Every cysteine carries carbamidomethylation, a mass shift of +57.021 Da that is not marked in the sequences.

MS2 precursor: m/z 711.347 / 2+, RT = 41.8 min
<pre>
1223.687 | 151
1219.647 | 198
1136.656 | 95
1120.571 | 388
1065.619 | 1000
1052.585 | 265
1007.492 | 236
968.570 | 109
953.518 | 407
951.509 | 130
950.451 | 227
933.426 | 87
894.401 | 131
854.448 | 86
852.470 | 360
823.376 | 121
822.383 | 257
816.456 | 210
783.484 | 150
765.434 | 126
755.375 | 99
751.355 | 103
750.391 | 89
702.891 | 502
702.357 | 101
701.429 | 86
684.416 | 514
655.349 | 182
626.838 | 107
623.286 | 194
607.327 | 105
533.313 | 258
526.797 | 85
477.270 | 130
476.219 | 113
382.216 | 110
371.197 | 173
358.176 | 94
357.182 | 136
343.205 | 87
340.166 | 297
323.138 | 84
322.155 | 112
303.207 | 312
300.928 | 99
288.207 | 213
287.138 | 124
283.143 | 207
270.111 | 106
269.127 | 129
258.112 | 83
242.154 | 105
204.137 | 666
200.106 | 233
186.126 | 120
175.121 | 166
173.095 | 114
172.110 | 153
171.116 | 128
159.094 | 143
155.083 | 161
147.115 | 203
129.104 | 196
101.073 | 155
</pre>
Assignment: ATEGLQAQFGEDR
Probability correct: 0.90
Modified residues: none
Monoisotopic mass: 1420.6583 Da
Explained intensity: 16%
Backbone bonds with an ion: 8 of 12
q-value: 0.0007
Protein match: Alpha-ketoacid dehydrogenase subunit beta (CKN69_11245, A0A2R8A1G3)
Fragment annotation: 101.073 immonium Q; 155.083 b2-H2O; 173.095 b2; 175.121 y1; 476.219 y4; 623.286 y5; 751.355 y6; 822.383 y7; 933.426 y8-NH3; 950.451 y8; 1120.571 y10
Another precursor seems to contribute: IGAEVHDGDLLVGK (2+), giving 147.115 y1; 171.116 b2; 204.137 y2; 242.154 b3; 303.207 y3; 371.197 b4; 607.327 b6; 701.429 y7; 816.456 y8; 953.518 y9; 1007.492 b10; 1052.585 y10; 1219.647 b12

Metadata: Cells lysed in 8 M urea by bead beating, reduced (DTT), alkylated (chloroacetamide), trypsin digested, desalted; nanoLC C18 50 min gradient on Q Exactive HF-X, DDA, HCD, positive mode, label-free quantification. Recorded for this sample: material: bacterial cells; medium: meat simulation medium; time: exponential growth phase. enzyme=trypsin. Note that the data were acquired on Q Exactive HF-X with HCD fragmentation.